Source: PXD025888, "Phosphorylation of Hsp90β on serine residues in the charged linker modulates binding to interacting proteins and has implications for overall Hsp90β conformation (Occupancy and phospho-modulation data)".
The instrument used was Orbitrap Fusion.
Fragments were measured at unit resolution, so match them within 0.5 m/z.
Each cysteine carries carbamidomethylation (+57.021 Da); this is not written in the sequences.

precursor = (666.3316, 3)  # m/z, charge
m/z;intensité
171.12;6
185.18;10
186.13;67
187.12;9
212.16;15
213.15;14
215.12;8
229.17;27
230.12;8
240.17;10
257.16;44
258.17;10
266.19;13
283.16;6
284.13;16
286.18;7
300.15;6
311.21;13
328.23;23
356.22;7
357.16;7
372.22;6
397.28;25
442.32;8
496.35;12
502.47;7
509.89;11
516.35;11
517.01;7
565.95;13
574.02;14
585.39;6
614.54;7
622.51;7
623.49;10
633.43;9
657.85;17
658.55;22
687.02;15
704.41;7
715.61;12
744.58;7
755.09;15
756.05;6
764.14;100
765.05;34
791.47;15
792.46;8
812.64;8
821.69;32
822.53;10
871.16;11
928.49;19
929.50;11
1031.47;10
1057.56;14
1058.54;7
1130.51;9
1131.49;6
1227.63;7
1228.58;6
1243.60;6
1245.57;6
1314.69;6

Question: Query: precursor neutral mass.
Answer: Computed: 1995.973 Da. Method: (m/z − 1.00728) × 3.

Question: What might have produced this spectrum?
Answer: GGAAVDPDSGLEHSAHVLEK[Label:13C(6)15N(2)]
Est. probability: 99%
Close rivals: n/a

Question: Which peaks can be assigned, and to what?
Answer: 186.13 [b3], 229.17 [a4], 257.16 [b4], 266.19 [y2-H2O], 284.13 [y2], 328.23 [a5], 356.22 [b5], 397.28 [y3], 496.35 [y4], 509.89 [y14³⁺], 614.54 [y11²⁺], 633.43 [y5], 657.85 [y12²⁺], 704.41 [y6], 715.61 [y13²⁺], 755.09 [y14-H2O²⁺], 764.14 [y14²⁺], 791.47 [y7], 792.46 [y7+i], 812.64 [y15-H2O²⁺], 821.69 [y15²⁺], 871.16 [y16²⁺], 928.49 [y8], 929.50 [y8+i], 1057.56 [y9], 1058.54 [y9+i], 1227.63 [y11], 1228.58 [y11+i], 1314.69 [y12]